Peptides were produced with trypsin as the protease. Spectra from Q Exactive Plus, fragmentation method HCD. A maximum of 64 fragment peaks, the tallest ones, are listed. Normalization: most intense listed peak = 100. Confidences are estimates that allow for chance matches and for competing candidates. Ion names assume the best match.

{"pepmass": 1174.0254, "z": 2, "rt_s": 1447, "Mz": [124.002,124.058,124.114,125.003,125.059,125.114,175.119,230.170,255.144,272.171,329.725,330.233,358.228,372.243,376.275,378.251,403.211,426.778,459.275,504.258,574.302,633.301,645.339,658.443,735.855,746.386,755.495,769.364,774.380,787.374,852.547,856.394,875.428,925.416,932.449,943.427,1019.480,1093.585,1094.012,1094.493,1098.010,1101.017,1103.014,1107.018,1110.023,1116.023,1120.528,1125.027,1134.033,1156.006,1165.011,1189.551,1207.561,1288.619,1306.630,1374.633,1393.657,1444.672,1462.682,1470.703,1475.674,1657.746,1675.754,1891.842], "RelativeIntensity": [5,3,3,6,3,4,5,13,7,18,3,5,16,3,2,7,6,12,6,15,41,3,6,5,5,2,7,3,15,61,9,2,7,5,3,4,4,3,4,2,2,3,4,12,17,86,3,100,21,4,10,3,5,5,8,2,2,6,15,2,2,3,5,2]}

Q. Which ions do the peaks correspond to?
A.
175.119	y1+
272.171	y2+
403.211	y3+
504.258	y4+
633.301	y5+
787.374	y7+
358.228	b1+
459.275	b2+
574.302	b3+
645.339	b4+
774.380	b5+
875.428	b6+
932.449	b7+
1019.480	b8+
1120.528	b9+
1207.561	b10+
1306.630	b11+
1393.657	b12+
255.144	y2-NH3+
769.364	y7-H2O+
856.394	y8-H3PO4+
943.427	y9-H3PO4+
1374.633	y14-H3PO4+
1475.674	y15-H3PO4+
1675.754	y17-H3PO4+
1891.842	y19-H3PO4+
1189.551	b10-H2O+
1288.619	b11-H2O+
1462.682	b13-H3PO4+
330.233	a1+
746.386	a5+
1125.027	p-H3PO4++
1165.011	p-H2O++
230.170	intact tag

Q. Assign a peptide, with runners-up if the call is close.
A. (tmt)-QTDAETGSTSVSS(ph)PGETMPR, very strong, 99%

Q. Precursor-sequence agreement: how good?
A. Calculated m/z 1174.0197 implies an error of +4.8 ppm.

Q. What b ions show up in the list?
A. b1, b2, b3, b4, b5, b6, b7, b8, b9, b10, b11 and b12.

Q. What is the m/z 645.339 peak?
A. That peak, m/z 645.339, is b4+: the first 4 residues (QTDA), charge 1+.

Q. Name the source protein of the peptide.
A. E3 ubiquitin-protein ligase HUWE1 isoform X1 (huwe1, A0AC58IK23), residues 2999 to 3018.